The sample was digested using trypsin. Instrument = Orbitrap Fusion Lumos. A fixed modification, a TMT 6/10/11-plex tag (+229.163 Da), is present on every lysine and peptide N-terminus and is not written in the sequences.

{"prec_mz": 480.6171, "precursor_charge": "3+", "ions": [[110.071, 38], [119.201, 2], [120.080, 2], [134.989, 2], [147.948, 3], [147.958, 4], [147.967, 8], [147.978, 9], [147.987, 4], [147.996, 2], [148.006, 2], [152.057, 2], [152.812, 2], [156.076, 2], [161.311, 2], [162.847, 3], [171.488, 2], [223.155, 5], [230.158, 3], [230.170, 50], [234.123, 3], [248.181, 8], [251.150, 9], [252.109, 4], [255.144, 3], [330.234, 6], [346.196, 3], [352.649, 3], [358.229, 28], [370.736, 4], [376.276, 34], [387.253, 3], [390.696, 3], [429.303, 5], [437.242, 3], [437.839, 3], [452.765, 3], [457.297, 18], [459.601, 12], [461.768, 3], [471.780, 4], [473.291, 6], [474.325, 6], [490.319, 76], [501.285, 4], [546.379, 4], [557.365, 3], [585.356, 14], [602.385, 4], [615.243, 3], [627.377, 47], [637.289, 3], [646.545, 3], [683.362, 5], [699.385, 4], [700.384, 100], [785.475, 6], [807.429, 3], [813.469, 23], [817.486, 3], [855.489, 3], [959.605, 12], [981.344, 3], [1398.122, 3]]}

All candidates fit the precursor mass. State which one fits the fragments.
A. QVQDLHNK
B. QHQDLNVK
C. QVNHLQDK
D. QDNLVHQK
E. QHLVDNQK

Answer: A, QVQDLHNK. The number of matched b and y ions is 10 for A, 4 for B, 3 for C, 4 for D and 3 for E.

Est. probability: 99%
Annotated peaks: imm. H = 110.071 | int(LH-CO) = 223.155 | cleaved tag = 230.170 | int(LH) = 251.150 | int(HN) = 252.109 | a1 = 330.234 | b1 = 358.229 | y4(2+) = 370.736 | y1 = 376.276 | a2 = 429.303 | b2 = 457.297 | y2-NH3 = 473.291 | y2 = 490.319 | a3 = 557.365 | b3 = 585.356 | y3 = 627.377 | b4-NH3 = 683.362 | b4 = 700.384 | a5 = 785.475 | b5 = 813.469 | y5 = 855.489